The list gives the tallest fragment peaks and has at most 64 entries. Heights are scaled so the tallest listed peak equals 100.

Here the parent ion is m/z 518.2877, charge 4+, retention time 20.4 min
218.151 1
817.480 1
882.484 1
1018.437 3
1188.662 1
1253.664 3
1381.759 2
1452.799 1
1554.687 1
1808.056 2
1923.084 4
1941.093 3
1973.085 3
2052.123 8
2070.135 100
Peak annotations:
m/z 817.480: y7
m/z 1188.662: y11
m/z 1973.085: y18
m/z 882.484: b8
m/z 1253.664: b12
m/z 1381.759: b13
m/z 1452.799: b14
m/z 1808.056: b17
m/z 1923.084: b18
m/z 2070.135: parent
Candidate: PKRKAEGDAKGDKAKVKDE (prob. 90%)
PTMs: none; Theoretical neutral mass: 2069.1229 Da; Backbone bonds with an ion: 7 of 18; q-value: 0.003; Order not shown by the fragments: K2-D8, A9-D12, K15-K17

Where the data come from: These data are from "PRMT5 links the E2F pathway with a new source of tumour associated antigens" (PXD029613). The sample comes from Homo sapiens. Experimental condition: strain: HCT116; material: colon cancer cells. Enzyme: none (no digestion step). MS used: Orbitrap Fusion Lumos.